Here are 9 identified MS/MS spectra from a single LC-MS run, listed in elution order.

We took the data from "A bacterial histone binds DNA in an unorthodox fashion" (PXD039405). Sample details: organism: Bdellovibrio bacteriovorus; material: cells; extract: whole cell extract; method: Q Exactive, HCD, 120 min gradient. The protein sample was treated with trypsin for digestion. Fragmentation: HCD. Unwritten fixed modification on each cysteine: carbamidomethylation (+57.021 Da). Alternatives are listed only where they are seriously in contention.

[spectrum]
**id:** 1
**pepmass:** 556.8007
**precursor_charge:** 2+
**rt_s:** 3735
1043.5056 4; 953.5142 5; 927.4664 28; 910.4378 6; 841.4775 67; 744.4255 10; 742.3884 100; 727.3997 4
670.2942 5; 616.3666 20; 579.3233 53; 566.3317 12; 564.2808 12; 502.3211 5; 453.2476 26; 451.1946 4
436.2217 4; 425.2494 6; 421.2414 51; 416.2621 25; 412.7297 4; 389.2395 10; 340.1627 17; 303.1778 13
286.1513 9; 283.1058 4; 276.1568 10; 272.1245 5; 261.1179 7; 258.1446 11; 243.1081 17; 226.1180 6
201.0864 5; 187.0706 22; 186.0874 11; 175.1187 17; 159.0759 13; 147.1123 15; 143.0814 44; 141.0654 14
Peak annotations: y1 +K 147.1123, y2 +E 276.1568, y3 +I 389.2395, y4 +L 502.3211, y5 +N 616.3666, y6 +Q 744.4255, y7 +P 841.4775, y7 2+ 421.2414, b2 +AA 143.0814, b3 +E 272.1245, y2-H2O 258.1446, y6-NH3 727.3997, y7-NH3 2+ 412.7297, internal-PQN 340.1627, internal-PQNL 453.2476, internal-PQNLI 566.3317
Top hit: AAEPQNLIEK
Confidence: almost certain
Chemical formula: C48H81N13O17; Theoretical neutral mass: 1111.5873 Da; Mass error: -0.4 ppm; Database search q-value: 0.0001
Likely also present: ADGQYYLQR [z=2] - y1 175.1187, b2 187.0706, y2 303.1778, y3 416.2621, y4 579.3233, y5 742.3884, y7 927.4664

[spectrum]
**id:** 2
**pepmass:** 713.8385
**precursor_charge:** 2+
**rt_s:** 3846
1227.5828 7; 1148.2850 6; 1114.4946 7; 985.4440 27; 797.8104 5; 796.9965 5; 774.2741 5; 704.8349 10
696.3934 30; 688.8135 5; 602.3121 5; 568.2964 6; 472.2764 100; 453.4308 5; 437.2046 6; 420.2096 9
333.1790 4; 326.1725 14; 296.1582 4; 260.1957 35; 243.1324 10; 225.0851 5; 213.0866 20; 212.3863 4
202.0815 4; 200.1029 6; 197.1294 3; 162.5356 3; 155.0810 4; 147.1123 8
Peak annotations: y1 +K 147.1123, y3 +GE 333.1790, y4 +S 420.2096, y9 985.4440, y10 +E 1114.4946, y11 +L 1227.5828, b2 +QA 200.1029, y6-H2O 602.3121, b3-NH3 296.1582, p-H2O 2+ 704.8349
Top hit: QALESDYTVSGEK
Confidence: almost certain
Chemical formula: C60H95N15O25; Theoretical neutral mass: 1425.6624 Da; Mass error: +0.1 ppm; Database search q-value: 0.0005

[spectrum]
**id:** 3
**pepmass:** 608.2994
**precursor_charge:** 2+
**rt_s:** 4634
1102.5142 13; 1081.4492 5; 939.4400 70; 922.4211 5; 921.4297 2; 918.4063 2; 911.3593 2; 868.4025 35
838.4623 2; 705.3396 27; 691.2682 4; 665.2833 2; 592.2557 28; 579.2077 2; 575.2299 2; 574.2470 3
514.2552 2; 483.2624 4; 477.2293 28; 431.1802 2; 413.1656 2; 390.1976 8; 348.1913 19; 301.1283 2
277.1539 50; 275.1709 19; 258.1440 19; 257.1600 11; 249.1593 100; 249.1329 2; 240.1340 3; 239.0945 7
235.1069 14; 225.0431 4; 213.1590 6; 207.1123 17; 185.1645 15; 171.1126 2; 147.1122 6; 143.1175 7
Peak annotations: y1 +K 147.1122, y2 +Q 275.1709, y3 +D 390.1976, y4 +S 477.2293, y5 +D 592.2557, y6 +L 705.3396, y7 +Y 868.4025, y8 +A 939.4400, b2 +LY 277.1539, b3 +A 348.1913, y2-H2O 257.1600, y2-NH3 258.1440, y5-H2O 574.2470, y5-NH3 575.2299, y8-H2O 921.4297, y8-NH3 922.4211, a2 249.1593, internal-YA-CO 207.1123, internal-YA 235.1069
Top hit: LYAYLDSDQK
Confidence: almost certain
Chemical formula: C55H82N12O19; Theoretical neutral mass: 1214.5819 Da; Mass error: +1.9 ppm; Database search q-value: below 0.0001

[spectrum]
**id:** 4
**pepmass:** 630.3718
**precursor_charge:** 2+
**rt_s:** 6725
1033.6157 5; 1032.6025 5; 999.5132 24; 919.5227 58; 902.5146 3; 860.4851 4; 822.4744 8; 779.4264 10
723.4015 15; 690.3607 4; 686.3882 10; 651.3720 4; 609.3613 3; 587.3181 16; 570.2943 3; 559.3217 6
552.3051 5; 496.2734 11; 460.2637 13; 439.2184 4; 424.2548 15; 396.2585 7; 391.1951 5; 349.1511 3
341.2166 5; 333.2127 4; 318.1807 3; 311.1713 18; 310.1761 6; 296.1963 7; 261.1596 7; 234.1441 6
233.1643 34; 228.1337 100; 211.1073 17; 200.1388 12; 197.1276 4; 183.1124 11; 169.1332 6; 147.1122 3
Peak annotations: y1 +K 147.1122, y2 +S 234.1441, y3 +V 333.2127, y4 +Y 496.2734, y5 +I 609.3613, y6 +N 723.4015, y7 +V 822.4744, y8 +P 919.5227, y8 2+ 460.2637, y9 +I 1032.6025, b2 +LN 228.1337, b3 +I 341.2166, b6 +PVN 651.3720, b2-NH3 211.1073, a2 200.1388, internal-PV-CO 169.1332, internal-PV 197.1276, internal-PVN 311.1713, internal-NIY 391.1951, internal-NIPV 424.2548, internal-PVNIY 587.3181, internal-PVNIYV 686.3882
Top hit: LNIPVNIYVSK
Confidence: almost certain
Chemical formula: C59H98N14O16; Theoretical neutral mass: 1258.7285 Da; Mass error: +0.4 ppm; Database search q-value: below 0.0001

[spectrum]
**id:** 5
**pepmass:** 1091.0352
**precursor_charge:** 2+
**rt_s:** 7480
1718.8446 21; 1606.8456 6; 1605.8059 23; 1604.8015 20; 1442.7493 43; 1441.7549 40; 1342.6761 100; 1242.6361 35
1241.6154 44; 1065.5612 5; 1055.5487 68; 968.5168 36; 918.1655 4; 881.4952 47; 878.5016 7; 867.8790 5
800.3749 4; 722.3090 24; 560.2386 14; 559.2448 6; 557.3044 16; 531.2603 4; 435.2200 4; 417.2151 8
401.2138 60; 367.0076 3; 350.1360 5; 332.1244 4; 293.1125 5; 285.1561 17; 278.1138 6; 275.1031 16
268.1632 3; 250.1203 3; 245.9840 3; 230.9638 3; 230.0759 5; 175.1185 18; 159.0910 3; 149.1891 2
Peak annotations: y1 +R 175.1185, y3 +PE 401.2138, y5 +GV 557.3044, y8 +PVQ 881.4952, y9 +S 968.5168, y10 +S 1055.5487, y11 +W 1241.6154, y12 +T 1342.6761, y13 +V 1441.7549, y14 +Y 1604.8015, y15 +N 1718.8446, b2 +EY 293.1125, b3 +G 350.1360, b2-H2O 275.1031, b3-H2O 332.1244, b5-H2O 559.2448, b5-NH3 560.2386, b6-H2O 722.3090, internal-NY-CO 250.1203, internal-NY 278.1138, internal-GLN 285.1561, imm(W) 159.0910, y13 M+1 1442.7493, y14 M+1 1605.8059
Top hit: EYGLNYVTWSSPVQGVPER
Confidence: almost certain
Chemical formula: C99H145N25O31; Theoretical neutral mass: 2180.0538 Da; Mass error: +0.9 ppm; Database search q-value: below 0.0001

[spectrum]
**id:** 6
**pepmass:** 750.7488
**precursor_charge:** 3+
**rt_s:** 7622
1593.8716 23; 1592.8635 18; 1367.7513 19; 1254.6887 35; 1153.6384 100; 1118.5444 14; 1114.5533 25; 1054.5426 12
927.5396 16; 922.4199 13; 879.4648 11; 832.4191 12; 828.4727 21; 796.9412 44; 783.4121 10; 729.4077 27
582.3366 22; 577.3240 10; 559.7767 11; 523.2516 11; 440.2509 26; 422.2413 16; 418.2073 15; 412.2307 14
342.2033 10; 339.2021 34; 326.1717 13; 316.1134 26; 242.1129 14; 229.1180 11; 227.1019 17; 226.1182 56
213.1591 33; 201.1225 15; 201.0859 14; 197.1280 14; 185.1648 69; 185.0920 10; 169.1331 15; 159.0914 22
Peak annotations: y3 +HQK 412.2307, y5 +GL 582.3366, y6 +F 729.4077, y7 +V 828.4727, y8 +V 927.5396, y10 +PE 1153.6384, y10 2+ 577.3240, y11 +T 1254.6887, y12 +L 1367.7513, y14 +PQ 1592.8635, y14 2+ 796.9412, b2 +LV 213.1591, a2 185.1648, internal-VT 201.1225, internal-PQ 226.1182, internal-PE 227.1019, internal-EV 229.1180, internal-PEV 326.1717, internal-PQL 339.2021, internal-PQLT 440.2509, imm(W) 159.0914, y14 M+1 1593.8716
Top hit: LVTTGWPQLTPEVVFGLHQK
Confidence: almost certain
Chemical formula: C106H164N26O28; Theoretical neutral mass: 2249.2208 Da; Mass error: +1.7 ppm; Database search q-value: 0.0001

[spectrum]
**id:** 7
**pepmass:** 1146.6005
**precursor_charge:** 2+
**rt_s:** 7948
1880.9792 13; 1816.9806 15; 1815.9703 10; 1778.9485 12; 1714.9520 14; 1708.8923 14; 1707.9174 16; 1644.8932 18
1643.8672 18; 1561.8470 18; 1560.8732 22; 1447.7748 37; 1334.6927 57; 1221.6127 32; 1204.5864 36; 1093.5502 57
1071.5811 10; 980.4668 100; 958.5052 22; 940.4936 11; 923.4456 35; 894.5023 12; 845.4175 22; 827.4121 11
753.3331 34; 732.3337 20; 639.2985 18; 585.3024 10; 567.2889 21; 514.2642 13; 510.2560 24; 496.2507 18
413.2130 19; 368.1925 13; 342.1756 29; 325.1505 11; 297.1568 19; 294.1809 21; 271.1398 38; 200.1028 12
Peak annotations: y2 +FK 294.1809, y4 +SE 510.2560, y5 +E 639.2985, y6 +N 753.3331, y8 +GL 923.4456, y9 +G 980.4668, y10 +L 1093.5502, y11 +Q 1221.6127, y12 +L 1334.6927, y13 +L 1447.7748, y14 +L 1560.8732, y15 +M(ox) 1707.9174, y16 +A 1778.9485, y17 2+ +T 940.4936, b3 +AAQ 271.1398, b4 +A 342.1756, b5 +A 413.2130, b6 +T 514.2642, b7 +A 585.3024, b8 +M(ox) 732.3337, b9 +L 845.4175, b10 +L 958.5052, b11 +L 1071.5811, y11-NH3 1204.5864, b4-NH3 325.1505, b6-H2O 496.2507, b7-H2O 567.2889, b9-H2O 827.4121, b10-CH4SO 894.5023, internal-AQ 200.1028
Top hit: AAQAATAM(ox)LLLQLGGLNESEFK
Confidence: almost certain
Chemical formula: C100H166N26O33S; Theoretical neutral mass: 2291.1831 Da; Mass error: +1.4 ppm; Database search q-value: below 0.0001

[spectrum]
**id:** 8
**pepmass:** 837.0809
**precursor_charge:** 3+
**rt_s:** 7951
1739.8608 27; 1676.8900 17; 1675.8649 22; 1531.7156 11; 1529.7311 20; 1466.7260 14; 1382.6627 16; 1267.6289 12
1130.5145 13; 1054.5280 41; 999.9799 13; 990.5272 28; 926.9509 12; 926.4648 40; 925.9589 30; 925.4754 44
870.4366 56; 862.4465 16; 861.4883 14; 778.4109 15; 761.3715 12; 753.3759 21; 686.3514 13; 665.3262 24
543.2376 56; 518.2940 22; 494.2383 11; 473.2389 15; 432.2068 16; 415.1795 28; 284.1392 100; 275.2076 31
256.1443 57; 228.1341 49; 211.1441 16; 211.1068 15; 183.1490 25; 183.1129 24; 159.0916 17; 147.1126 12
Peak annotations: y1 +K 147.1126, y2 +K 275.2076, y5 +GAD 518.2940, y6 +M(ox) 665.3262, y7 +L 778.4109, y8 +F 925.4754, y9 +E 1054.5280, y11 +NV 1267.6289, y12 +D 1382.6627, y13 +F 1529.7311, y15 +PI 1739.8608, y15 2+ 870.4366, y17 2+ +MQ 999.9799, y19 3+ +PW 761.3715, b2 +LN 228.1341, y9-CH4SO 990.5272, y15-CH4SO 1675.8649, y16-NH3 2+ 925.9589, b2-NH3 211.1068, b4-NH3 494.2383, internal-PI-CO 183.1490, internal-PI 211.1441, internal-PW-CO 256.1443, internal-PW 284.1392, internal-PWM 415.1795, internal-PIFD 473.2389, internal-PWMQ 543.2376, internal-PIFDNV 686.3514, internal-PWMQPI 753.3759, imm(W) 159.0916, y16-NH3 2+ M+1 926.4648
Top hit: LNPWMQPIFDNVEFLM(ox)GADKK
Confidence: almost certain
Chemical formula: C115H173N27O32S2; Theoretical neutral mass: 2508.2181 Da; Mass error: +1.1 ppm; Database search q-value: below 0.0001

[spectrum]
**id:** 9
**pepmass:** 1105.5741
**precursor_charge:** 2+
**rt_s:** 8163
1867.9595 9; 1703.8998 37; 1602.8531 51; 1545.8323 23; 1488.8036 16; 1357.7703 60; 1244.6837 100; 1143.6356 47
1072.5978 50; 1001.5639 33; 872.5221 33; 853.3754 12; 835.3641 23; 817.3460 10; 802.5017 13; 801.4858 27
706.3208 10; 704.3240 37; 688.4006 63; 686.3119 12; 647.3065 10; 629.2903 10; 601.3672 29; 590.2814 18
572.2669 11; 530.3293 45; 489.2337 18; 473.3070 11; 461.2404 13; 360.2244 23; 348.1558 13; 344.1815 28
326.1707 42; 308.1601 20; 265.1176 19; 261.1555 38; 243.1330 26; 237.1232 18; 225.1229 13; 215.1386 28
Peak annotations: y2 +NK 261.1555, y3 +V 360.2244, y4 +L 473.3070, y5 +G 530.3293, y6 +A 601.3672, y7 +S 688.4006, y8 +L 801.4858, y9 +A 872.5221, y10 +E 1001.5639, y11 +A 1072.5978, y12 +A 1143.6356, y13 +T 1244.6837, y14 +I 1357.7703, y15 +M 1488.8036, y16 +G 1545.8323, y17 +G 1602.8531, y18 +T 1703.8998, b2 +EL 243.1330, b3 +T 344.1815, b8 853.3754, b2-H2O 225.1229, b3-H2O 326.1707, b4-H2O 489.2337, b5-H2O 590.2814, b6-H2O 647.3065, b7-H2O 704.3240, b8-H2O 835.3641, a2 215.1386, internal-TY-CO 237.1232, internal-TY 265.1176
Top hit: ELTYTGGMITAAEALSAGLVNK
Confidence: almost certain
Chemical formula: C96H160N24O33S; Theoretical neutral mass: 2209.1300 Da; Mass error: +1.6 ppm; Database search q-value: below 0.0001